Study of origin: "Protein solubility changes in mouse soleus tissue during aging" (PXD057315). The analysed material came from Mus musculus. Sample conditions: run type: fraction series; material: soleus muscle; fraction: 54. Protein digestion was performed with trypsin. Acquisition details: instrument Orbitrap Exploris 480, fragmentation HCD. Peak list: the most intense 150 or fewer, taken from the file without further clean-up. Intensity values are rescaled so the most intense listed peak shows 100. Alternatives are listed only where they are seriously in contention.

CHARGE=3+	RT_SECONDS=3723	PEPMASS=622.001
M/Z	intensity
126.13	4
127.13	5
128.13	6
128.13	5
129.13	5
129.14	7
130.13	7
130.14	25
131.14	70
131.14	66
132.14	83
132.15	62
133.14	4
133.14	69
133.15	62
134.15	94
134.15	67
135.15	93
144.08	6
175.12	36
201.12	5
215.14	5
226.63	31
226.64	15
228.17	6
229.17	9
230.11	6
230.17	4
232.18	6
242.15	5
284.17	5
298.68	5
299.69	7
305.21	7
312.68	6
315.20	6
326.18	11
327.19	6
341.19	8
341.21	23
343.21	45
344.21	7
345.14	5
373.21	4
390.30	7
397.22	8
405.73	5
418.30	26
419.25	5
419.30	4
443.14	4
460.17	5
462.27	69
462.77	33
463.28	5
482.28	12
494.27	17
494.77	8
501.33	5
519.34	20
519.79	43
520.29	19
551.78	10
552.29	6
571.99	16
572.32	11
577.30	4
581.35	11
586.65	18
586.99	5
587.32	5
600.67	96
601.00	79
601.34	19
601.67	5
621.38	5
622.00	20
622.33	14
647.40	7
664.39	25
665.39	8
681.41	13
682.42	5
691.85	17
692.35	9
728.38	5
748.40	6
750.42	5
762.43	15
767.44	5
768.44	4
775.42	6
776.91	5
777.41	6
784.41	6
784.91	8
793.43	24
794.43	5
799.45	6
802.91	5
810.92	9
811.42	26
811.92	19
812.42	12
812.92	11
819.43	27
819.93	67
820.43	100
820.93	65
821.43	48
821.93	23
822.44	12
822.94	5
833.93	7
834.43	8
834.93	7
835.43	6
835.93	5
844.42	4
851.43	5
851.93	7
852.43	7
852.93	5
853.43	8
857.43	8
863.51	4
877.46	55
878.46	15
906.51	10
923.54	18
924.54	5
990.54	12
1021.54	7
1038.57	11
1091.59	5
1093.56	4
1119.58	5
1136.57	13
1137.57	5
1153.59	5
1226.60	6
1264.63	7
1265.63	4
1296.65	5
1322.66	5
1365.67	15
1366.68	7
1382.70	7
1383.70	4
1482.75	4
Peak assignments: [(175.12, "y(1) +R"), (343.21, "y(3) +PA"), (299.69, "y(5)²⁺ +VR"), (373.21, "y(6)²⁺ +M[+15.9949]"), (494.27, "y(8)²⁺ +LE"), (551.78, "y(9)²⁺ +D"), (418.30, "b(1) +[+304.2071]-L"), (519.34, "b(2) +T"), (647.40, "b(3) +Q"), (762.43, "b(4) +D"), (877.46, "b(5) +D"), (990.54, "b(6) +L"), (1119.58, "b(7) +E"), (326.18, "y(3)-NH3"), (482.28, "y(4)-NH3"), (581.35, "y(5)-NH3"), (681.41, "y(6)-CH4SO"), (728.38, "y(6)-NH3"), (341.21, "y(6)-CH4SO²⁺"), (857.43, "y(7)-NH3"), (923.54, "y(8)-CH4SO"), (462.27, "y(8)-CH4SO²⁺"), (1038.57, "y(9)-CH4SO"), (519.79, "y(9)-CH4SO²⁺"), (1153.59, "y(10)-CH4SO"), (1382.70, "y(12)-CH4SO"), (501.33, "b(2)-H2O"), (390.30, "a(1)"), (1091.59, "a(7)"), (600.67, "precursor-CH4SO³⁺"), (622.00, "precursor³⁺"), (345.14, "internal TQD"), (460.17, "internal TQDD"), (305.21, "cleaved tag"), (126.13, "reporter ion"), (127.13, "reporter ion"), (128.13, "reporter ion"), (128.13, "reporter ion"), (129.13, "reporter ion"), (129.14, "reporter ion"), (130.13, "reporter ion"), (130.14, "reporter ion"), (131.14, "reporter ion"), (131.14, "reporter ion"), (132.14, "reporter ion"), (132.15, "reporter ion"), (133.14, "reporter ion"), (133.14, "reporter ion"), (133.15, "reporter ion"), (134.15, "reporter ion"), (134.15, "reporter ion"), (135.15, "reporter ion"), (344.21, "y(3)+i"), (419.30, "b(1)+i"), (462.77, "y(8)-CH4SO²⁺+i"), (463.28, "y(8)-CH4SO²⁺+2i"), (494.77, "y(8)²⁺+i"), (520.29, "y(9)-CH4SO²⁺+i"), (552.29, "y(9)²⁺+i"), (601.00, "precursor-CH4SO³⁺+i"), (601.34, "precursor-CH4SO³⁺+2i"), (601.67, "precursor-CH4SO³⁺+3i"), (622.33, "precursor³⁺+i"), (682.42, "y(6)-CH4SO+i"), (878.46, "b(5)+i"), (924.54, "y(8)-CH4SO+i"), (1383.70, "y(12)-CH4SO+i")]
Peptide call: [+304.2071]-LTQDDLEM[+15.9949]VRPAR (secure)
Modified residues: a TMTpro tag on the N-terminus and oxidation on M8; Share of listed intensity explained: 63%; Taxon: Mus musculus